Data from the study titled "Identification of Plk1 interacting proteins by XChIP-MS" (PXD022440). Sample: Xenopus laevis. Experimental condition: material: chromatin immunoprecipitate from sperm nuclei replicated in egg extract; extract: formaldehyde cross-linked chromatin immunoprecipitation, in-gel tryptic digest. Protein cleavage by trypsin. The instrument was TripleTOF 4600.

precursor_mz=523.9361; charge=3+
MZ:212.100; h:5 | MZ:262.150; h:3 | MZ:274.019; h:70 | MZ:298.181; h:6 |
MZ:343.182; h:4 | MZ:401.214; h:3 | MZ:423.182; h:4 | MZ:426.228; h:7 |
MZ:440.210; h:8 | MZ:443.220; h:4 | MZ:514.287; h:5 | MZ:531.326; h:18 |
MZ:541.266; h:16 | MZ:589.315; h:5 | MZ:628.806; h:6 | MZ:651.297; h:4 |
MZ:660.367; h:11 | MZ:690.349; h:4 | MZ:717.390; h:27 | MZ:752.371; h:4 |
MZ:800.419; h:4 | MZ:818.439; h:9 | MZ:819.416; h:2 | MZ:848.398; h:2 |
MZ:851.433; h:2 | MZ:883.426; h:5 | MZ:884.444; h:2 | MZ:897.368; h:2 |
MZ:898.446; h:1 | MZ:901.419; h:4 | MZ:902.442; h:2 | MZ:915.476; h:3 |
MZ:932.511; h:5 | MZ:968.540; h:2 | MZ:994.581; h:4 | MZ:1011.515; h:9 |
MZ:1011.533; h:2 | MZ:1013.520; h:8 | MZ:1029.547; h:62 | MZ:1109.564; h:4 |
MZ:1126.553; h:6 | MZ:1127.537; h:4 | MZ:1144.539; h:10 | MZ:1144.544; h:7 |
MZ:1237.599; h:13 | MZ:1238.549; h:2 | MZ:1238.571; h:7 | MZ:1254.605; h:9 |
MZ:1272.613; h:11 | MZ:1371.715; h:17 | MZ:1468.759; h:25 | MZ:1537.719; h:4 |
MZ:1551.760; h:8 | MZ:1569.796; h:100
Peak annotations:
- 298.181: b3
- 401.214: y3-NH3
- 426.228: b4
- 531.326: y4
- 541.266: b5
- 660.367: y5
- 717.390: y6
- 752.371: b7
- 800.419: y7-H2O
- 818.439: y7
- 1011.515: y9-H2O
- 1029.547: y9
- 1126.553: y10-H2O
- 1127.537: y10-NH3
- 1144.544: y10
- 1254.605: y11-H2O
- 1272.613: y11
- 1468.759: y13
- 1569.796: precursor
Candidate: TPVQDPNTGEIRDK
Assignment confidence: near certain, 99%
Mods: none; Chemical formula: C65H108N20O25; Theoretical neutral mass: 1568.7794 Da; Mass error: +4.5 ppm; Explained intensity: 60%; Source protein: Very long-chain specific acyl-CoA dehydrogenase, mitochondrial (acadvl.L, A0A1L8H4A9); Position in protein: 249-262; Residues the ladder does not order: P2-V3, P6-N7, I11-K14